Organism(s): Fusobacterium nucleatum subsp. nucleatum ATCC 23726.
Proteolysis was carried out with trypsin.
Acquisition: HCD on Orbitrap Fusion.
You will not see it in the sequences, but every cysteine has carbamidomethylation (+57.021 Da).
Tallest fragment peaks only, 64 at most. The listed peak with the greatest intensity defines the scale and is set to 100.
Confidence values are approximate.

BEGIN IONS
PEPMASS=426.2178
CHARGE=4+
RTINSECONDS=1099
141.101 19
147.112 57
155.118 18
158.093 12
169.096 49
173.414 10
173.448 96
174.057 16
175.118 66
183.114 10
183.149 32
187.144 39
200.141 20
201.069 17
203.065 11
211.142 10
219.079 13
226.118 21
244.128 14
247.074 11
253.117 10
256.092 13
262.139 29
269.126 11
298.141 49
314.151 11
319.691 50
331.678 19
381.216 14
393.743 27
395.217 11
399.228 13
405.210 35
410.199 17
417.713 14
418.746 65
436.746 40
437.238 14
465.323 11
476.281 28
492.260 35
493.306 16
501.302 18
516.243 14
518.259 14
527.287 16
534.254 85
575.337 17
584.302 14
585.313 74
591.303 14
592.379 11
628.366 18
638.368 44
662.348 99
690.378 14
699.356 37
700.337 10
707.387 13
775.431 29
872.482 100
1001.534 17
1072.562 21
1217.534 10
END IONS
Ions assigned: 175.118 -> y1 +R; 405.210 -> y3 +TE; 534.254 -> y4 +E; 662.348 -> y5 +K; 331.678 -> y5(2+); 775.431 -> y6 +L; 872.482 -> y7 +P; 436.746 -> y7(2+); 1001.534 -> y8 +E; 1072.562 -> y9 +A; 585.313 -> y10(2+) +P; 247.074 -> b2 +MD; 158.093 -> y1-17; 516.243 -> y4-18; 492.260 -> y8-18(2+); 219.079 -> a2; 298.141 -> internal-PAE
Top hit: MDSAKPAEPLKETER 99%
Precursor mass error: +1.0 ppm
Cleavages seen: 10 of 14
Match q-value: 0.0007
Organism: Fusobacterium nucleatum